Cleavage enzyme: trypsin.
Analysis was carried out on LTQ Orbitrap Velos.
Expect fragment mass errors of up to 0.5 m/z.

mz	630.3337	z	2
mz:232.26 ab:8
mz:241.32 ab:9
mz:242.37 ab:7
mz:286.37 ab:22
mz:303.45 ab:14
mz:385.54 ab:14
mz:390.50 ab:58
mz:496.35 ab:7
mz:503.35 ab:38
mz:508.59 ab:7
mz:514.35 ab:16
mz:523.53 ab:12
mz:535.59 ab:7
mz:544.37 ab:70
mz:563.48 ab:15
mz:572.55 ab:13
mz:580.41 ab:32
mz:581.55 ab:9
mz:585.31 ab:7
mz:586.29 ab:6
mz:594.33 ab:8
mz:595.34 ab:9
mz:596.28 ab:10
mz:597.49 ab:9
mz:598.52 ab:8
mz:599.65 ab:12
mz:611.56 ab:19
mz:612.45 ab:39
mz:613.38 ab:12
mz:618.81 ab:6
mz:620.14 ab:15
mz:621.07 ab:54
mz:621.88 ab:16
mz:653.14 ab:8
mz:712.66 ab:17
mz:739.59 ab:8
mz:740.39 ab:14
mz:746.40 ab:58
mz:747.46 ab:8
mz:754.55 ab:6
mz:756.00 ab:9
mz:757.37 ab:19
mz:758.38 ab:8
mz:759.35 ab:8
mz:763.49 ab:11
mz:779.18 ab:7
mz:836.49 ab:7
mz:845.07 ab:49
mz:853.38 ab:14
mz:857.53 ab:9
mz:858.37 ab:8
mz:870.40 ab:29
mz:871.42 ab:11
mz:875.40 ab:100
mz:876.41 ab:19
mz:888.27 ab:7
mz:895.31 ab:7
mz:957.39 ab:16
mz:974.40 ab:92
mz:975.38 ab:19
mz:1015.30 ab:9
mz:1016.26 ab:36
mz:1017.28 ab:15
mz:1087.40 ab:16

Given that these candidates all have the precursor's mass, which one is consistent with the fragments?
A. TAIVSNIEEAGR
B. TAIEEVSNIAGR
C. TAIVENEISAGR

C, which is TAIVENEISAGR. Matched b and y fragment ions: 10 for A, 8 for B and 15 for C.

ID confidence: near certain, 99%
Fragment ions:
232.26  y2
286.37  b3
390.50  y4
496.35  b5-18
503.35  y5
514.35  b5
544.37  y10^2
621.07  precursor-18^2
740.39  b7-17
746.40  y7
747.46  y7+i
757.37  b7
758.38  b7+i
853.38  b8-17
870.40  b8
871.42  b8+i
875.40  y8
876.41  y8+i
957.39  b9
974.40  y9
975.38  y9+i
1087.40  y10